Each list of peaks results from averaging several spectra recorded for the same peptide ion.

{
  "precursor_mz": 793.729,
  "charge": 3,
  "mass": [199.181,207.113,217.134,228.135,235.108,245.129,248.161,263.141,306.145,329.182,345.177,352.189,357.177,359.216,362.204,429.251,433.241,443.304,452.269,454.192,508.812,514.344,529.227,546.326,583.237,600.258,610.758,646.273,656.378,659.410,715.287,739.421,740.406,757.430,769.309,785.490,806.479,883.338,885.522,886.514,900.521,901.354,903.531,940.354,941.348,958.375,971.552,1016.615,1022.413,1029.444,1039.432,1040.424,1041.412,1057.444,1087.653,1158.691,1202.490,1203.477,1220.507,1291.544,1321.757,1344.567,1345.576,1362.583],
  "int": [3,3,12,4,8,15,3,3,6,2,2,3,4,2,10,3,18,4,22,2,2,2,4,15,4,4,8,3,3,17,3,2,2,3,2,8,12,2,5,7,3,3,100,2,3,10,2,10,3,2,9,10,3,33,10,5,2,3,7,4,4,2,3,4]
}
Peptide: GGLEN(deam)EDADGVYAALPFLIANTK 0.99
Mods: deamidation on N5 | Chemical formula: C106H163N25O37 | Calculated mass: 2378.1642 Da | Share of listed intensity explained: 69% | Cleavages seen: 14 of 22 | Source protein: Glutamate synthase [NADPH] small chain (gltD, P09832) | Location: 247-269 | Order not shown by the fragments: G1-L3, N5-D9, G10-V11, T22-K23
Ion assignments:
* 903.531 = y8
* 452.269 = y8²⁺
* 433.241 = y4
* 659.410 = y6
* 546.326 = y5
* 245.129 = int. PF
* 806.479 = y7
* 217.134 = int. PF-CO
* 1087.653 = y10
* 1040.424 = b11-H2O
* 1016.615 = y9
* 362.204 = y3
* 235.108 = int. YA
* 306.145 = int. YAA
* 885.522 = y8-H2O
* 1158.691 = y11
* 583.237 = b6-H2O
* 228.135 = b3
* 357.177 = b4
* 1321.757 = y12
* 941.348 = b10-H2O
* 656.378 = int. PFLIAN
* 248.161 = y2
* 207.113 = int. YA-CO
* 429.251 = int. ALPF
* 1041.412 = b11-NH3
* 263.141 = int. VY
* 1203.477 = b12-H2O
* 454.192 = b5-H2O
* 345.177 = y3-NH3
* 739.421 = y14²⁺
* 508.812 = y9²⁺
* 769.309 = b8-H2O
* 329.182 = a4

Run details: The sample material stems from Escherichia coli. Dissociation method: HCD.